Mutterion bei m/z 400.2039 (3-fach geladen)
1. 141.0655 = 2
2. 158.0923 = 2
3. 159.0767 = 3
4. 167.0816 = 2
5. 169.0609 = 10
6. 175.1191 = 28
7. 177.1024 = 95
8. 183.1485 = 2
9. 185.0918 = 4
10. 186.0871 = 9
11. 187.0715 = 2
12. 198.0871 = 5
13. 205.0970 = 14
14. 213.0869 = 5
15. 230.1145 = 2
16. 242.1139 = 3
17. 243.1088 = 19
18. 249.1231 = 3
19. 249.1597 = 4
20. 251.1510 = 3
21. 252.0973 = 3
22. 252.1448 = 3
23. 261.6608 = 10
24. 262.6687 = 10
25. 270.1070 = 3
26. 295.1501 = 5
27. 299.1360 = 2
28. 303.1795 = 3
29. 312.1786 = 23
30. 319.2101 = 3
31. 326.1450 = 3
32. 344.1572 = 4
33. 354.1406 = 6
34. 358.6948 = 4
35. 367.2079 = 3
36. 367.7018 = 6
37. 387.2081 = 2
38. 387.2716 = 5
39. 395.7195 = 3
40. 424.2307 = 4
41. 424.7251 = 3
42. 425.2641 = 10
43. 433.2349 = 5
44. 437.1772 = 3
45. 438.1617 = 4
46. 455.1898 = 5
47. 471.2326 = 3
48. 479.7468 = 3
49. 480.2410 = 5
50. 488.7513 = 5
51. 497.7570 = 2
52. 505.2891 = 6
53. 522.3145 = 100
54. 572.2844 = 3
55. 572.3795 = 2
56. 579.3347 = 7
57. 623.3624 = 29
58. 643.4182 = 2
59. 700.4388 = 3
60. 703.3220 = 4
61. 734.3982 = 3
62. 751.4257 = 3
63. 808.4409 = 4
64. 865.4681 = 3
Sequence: GFEGGQTPLHR
ID confidence: almost certain, 99%
Modified residues: none; Chemical formula: C52H79N17O16; Calculated monoisotopic mass: 1197.5891 Da; Mass error: +0.7 ppm; Explained intensity: 78%; Bonds covered: 9 of 10; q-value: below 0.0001; Protein match: Large ribosomal subunit protein uL15 (rplO, Q6MJ31); Protein's organism: Bdellovibrio bacteriovorus; Neutral mass: 1197.590 Da
Assignments:
1. 141.0655 = 2 "?"
2. 158.0923 = 2 "y1-NH3"
3. 159.0767 = 3 "int(EG-CO)"
4. 167.0816 = 2 "?"
5. 169.0609 = 10 "int(EG-H2O)"
6. 175.1191 = 28 "y1"
7. 177.1024 = 95 "a2"
8. 183.1485 = 2 "?"
9. 185.0918 = 4 "?"
10. 186.0871 = 9 "int(GQ)"
11. 187.0715 = 2 "int(EG)"
12. 198.0871 = 5 "?"
13. 205.0970 = 14 "b2"
14. 213.0869 = 5 "?"
15. 230.1145 = 2 "int(QT)"
16. 242.1139 = 3 "?"
17. 243.1088 = 19 "int(GGQ)"
18. 249.1231 = 3 "?"
19. 249.1597 = 4 "?"
20. 251.1510 = 3 "int(LH)"
21. 252.0973 = 3 "?"
22. 252.1448 = 3 "?"
23. 261.6608 = 10 "y4++"
24. 262.6687 = 10 "?"
25. 270.1070 = 3 "?"
26. 295.1501 = 5 "y2-NH3"
27. 299.1360 = 2 "?"
28. 303.1795 = 3 "y5-H2O++"
29. 312.1786 = 23 "y2"
30. 319.2101 = 3 "?"
31. 326.1450 = 3 "?"
32. 344.1572 = 4 "int(GGQT)"
33. 354.1406 = 6 "?"
34. 358.6948 = 4 "?"
35. 367.2079 = 3 "y6-H2O++"
36. 367.7018 = 6 "y6-NH3++"
37. 387.2081 = 2 "?"
38. 387.2716 = 5 "?"
39. 395.7195 = 3 "y7-H2O++"
40. 424.2307 = 4 "y8-H2O++"
41. 424.7251 = 3 "y8-NH3++"
42. 425.2641 = 10 "y3"
43. 433.2349 = 5 "y8++"
44. 437.1772 = 3 "?"
45. 438.1617 = 4 "?"
46. 455.1898 = 5 "?"
47. 471.2326 = 3 "?"
48. 479.7468 = 3 "?"
49. 480.2410 = 5 "?"
50. 488.7513 = 5 "y9-H2O++"
51. 497.7570 = 2 "y9++"
52. 505.2891 = 6 "y4-NH3"
53. 522.3145 = 100 "y4"
54. 572.2844 = 3 "?"
55. 572.3795 = 2 "?"
56. 579.3347 = 7 "?"
57. 623.3624 = 29 "y5"
58. 643.4182 = 2 "?"
59. 700.4388 = 3 "?"
60. 703.3220 = 4 "?"
61. 734.3982 = 3 "y6-NH3"
62. 751.4257 = 3 "y6"
63. 808.4409 = 4 "y7"
64. 865.4681 = 3 "y8"

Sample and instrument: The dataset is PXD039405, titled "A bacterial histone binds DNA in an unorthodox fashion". Sample conditions: organism: Bdellovibrio bacteriovorus; material: cells; extract: whole cell extract; method: Q Exactive, HCD, 120 min gradient. The digestion used trypsin. Fragmentation method: HCD.